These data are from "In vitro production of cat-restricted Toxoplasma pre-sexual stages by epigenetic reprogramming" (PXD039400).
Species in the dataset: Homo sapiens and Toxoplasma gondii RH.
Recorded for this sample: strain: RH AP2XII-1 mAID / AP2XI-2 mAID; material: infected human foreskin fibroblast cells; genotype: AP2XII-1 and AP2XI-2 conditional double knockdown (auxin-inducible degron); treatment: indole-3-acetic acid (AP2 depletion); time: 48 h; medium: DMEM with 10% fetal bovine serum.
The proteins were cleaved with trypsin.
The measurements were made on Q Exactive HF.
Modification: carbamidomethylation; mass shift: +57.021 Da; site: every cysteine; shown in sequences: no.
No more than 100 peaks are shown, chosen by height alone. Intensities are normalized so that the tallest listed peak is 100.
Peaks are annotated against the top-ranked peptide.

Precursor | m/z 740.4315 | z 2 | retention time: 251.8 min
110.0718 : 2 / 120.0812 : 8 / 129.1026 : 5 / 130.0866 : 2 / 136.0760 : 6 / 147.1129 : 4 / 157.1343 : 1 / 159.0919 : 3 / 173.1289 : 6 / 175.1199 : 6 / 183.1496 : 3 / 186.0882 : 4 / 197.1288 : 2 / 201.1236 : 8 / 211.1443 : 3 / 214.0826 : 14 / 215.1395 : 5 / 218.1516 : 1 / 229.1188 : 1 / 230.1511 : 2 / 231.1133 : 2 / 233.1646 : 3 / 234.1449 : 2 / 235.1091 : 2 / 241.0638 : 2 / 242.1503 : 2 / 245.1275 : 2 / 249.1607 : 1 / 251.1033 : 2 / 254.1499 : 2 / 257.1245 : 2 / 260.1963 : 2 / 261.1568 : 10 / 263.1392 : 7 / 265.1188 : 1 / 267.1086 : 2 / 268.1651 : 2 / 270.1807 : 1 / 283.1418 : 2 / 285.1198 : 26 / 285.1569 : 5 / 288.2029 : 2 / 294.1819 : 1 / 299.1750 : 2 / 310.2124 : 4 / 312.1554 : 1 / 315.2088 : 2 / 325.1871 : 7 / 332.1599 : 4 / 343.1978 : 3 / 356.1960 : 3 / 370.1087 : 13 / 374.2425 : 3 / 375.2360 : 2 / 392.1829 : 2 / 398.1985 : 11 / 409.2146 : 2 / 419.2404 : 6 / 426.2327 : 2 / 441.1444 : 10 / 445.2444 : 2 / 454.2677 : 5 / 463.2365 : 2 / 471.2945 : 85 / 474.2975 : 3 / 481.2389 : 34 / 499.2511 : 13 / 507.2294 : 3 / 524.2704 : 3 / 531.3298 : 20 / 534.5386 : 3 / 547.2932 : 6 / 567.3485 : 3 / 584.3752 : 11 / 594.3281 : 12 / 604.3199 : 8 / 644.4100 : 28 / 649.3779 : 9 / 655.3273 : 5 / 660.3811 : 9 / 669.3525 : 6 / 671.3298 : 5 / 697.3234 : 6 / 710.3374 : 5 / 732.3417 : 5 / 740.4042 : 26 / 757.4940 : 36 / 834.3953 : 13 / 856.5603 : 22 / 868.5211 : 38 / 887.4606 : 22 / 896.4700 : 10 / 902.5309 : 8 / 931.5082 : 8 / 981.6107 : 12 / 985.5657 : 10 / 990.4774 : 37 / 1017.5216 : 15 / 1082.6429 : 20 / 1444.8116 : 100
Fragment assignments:
147.11  y1 +K
261.16  y2 +N
374.24  y3 +L
471.29  y4 +P
584.38  y5 +L
868.52  y8 +GNI
981.61  y9 +I
1082.64  y10 +T
214.08  b2 +(+27.99)-NA
285.12  b3 +A
398.20  b4 +L
499.25  b5 +T
669.35  b7 +IG
896.47  b9 +NI
129.10  y1-H2O
130.09  y1-NH3
454.27  y4-NH3
567.35  y5-NH3
267.11  b3-H2O
481.24  b5-H2O
594.33  b6-H2O
186.09  a2
257.12  a3
285.16  int IGN
325.19  int PLN
Call: (+27.99)-NAALTIGNILPLNK [0.90]
Theoretical neutral mass: 1478.8457 Da
Intensity explained: 38%
Cleavages seen: 11 of 13
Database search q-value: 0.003
Species: Toxoplasma gondii